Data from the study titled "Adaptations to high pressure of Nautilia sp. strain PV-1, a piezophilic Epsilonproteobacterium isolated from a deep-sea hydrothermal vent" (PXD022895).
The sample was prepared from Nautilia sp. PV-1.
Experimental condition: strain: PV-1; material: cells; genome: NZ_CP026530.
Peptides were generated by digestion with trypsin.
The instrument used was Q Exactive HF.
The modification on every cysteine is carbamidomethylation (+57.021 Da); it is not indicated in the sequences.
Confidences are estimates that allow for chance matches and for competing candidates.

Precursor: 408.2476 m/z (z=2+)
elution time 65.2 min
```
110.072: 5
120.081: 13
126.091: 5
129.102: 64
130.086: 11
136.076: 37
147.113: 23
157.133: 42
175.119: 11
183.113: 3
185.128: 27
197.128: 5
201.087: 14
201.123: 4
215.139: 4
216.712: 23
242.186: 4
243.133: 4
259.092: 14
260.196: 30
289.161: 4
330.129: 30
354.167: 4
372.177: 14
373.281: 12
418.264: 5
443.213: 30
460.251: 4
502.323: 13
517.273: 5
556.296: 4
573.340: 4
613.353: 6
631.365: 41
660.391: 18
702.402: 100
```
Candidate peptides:
1. IAEELLK	very strong
Molecular formula: C37H66N8O12 | Calculated mass: 814.4800 Da | Intensity explained: 77% | Bonds covered: 6 of 6 | Protein match: DNA gyrase subunit A (gyrA, B9L8W8) | Observed mass: 814.481 Da
Assignments: y1 147.113; y2 260.196; y3 373.281; y4 502.323; y5 631.365; y6 702.402; b2 185.128; b4 443.213; b5 556.296; y1-H2O 129.102; y1-NH3 130.086; y2-H2O 242.186; y5-H2O 613.353; a2 157.133; int. AE 201.087; int. EL-CO 215.139; int. EL 243.133; int. EE 259.092; int. AEE 330.129; int. EEL-H2O 354.167; int. EEL 372.177